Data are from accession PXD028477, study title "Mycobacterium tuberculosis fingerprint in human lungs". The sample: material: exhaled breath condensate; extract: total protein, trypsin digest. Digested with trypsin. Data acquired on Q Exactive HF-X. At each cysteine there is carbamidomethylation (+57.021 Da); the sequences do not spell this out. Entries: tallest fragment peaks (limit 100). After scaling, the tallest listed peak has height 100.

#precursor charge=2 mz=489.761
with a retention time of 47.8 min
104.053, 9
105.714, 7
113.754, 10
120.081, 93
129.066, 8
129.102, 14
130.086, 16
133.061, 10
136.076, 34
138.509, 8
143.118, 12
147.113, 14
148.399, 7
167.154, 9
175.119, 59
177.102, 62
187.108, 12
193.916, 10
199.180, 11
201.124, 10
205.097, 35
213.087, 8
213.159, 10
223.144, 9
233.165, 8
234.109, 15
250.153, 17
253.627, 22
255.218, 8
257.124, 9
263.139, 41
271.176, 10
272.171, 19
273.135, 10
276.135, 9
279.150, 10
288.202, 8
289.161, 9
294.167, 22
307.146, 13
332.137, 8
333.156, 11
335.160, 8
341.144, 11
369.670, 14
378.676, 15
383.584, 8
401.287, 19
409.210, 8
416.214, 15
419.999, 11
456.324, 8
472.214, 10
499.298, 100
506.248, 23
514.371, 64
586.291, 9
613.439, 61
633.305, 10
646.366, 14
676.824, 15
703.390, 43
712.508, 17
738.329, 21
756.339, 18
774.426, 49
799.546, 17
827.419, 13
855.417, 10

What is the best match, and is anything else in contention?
{"GFAGFPIGGR": "confident"}

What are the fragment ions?
- y1, 175.119
- y3, 289.161
- y5, 499.298
- y5^2, 250.153
- y6, 646.366
- y7, 703.390
- y8, 774.426
- b2, 205.097
- b3, 276.135
- b4, 333.156
- a2, 177.102
- imm F, 120.081

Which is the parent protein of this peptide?
Probable malate:quinone oxidoreductase (mqo, P9WJP5, Mycobacterium tuberculosis), residues 260 to 269.

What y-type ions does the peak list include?
y1, y3, y5, y6, y7 and y8.

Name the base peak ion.
m/z 499.298 is identified as y5, representing the last 5 residues (PIGGR), charge 1+.

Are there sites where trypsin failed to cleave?
No missed cleavages.